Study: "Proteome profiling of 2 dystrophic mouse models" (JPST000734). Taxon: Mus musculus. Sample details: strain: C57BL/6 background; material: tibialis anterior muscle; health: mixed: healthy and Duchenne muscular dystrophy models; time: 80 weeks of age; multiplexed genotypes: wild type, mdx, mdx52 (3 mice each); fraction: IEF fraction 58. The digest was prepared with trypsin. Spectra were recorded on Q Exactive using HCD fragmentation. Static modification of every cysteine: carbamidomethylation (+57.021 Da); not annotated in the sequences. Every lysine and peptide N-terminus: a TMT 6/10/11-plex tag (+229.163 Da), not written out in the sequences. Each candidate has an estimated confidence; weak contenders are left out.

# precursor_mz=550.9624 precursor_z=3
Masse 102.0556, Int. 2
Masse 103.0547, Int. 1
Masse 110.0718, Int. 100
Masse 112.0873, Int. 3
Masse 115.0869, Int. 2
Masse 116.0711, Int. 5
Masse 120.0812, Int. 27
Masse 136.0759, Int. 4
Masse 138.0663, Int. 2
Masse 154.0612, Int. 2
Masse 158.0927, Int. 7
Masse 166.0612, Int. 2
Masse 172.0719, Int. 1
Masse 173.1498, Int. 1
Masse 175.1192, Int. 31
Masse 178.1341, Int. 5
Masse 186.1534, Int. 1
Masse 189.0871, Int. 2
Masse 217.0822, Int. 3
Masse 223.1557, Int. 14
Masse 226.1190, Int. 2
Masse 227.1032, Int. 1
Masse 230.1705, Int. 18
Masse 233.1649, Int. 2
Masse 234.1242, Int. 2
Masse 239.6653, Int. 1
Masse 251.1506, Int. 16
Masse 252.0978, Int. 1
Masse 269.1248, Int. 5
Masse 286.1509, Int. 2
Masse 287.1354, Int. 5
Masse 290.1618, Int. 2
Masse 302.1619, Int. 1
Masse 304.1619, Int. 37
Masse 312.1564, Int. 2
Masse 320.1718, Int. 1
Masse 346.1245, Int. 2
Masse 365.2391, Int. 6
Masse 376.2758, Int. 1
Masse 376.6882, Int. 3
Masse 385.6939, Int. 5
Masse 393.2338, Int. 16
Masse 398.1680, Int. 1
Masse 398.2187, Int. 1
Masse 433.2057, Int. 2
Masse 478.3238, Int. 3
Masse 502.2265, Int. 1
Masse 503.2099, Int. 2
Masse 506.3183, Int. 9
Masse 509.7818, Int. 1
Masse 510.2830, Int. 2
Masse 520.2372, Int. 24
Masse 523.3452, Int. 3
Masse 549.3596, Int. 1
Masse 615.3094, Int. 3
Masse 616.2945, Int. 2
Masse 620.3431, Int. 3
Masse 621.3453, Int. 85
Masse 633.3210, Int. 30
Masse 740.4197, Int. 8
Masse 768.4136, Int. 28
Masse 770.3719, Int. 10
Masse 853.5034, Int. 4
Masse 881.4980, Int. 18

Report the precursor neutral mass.
In daltons, 1649.865, from (m/z − 1.00728) × 3.

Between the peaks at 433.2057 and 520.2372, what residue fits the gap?
Observed 87.0315, residue mass 87.0320, matched to serine (S).

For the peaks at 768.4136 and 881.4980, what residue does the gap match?
Subtraction gives 113.0844, which matches the residue mass of leucine or isoleucine (L/I) (113.0841).

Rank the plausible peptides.
YIDFLHLSEER
Estimated confidence: 0.99
Lower-ranked matches: n/a

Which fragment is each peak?
102.06 imm. E
110.07 imm. H
112.09 imm. R-17
120.08 imm. F
136.08 imm. Y
158.09 y1-17
175.12 y1
189.09 internal SE-28
217.08 internal SE
223.16 internal LH-28
230.17 cleaved tag
251.15 internal LH
286.15 y2-18
287.14 y2-17
304.16 y2
346.12 internal SEE
365.24 a1
376.69 y6-18^2
385.69 y6^2
393.23 b1
398.22 internal FLH
433.21 y3
478.32 a2
502.23 y4-18
503.21 y4-17
506.32 b2
509.78 b6^2
520.24 y4
615.31 y5-18
616.29 y5-17
621.35 b3
633.32 y5
740.42 a4
768.41 b4
853.50 a5
881.50 b5

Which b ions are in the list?
b1, b2, b3, b4, b5 and b6.

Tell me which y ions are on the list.
y1, y2, y3, y4, y5 and y6.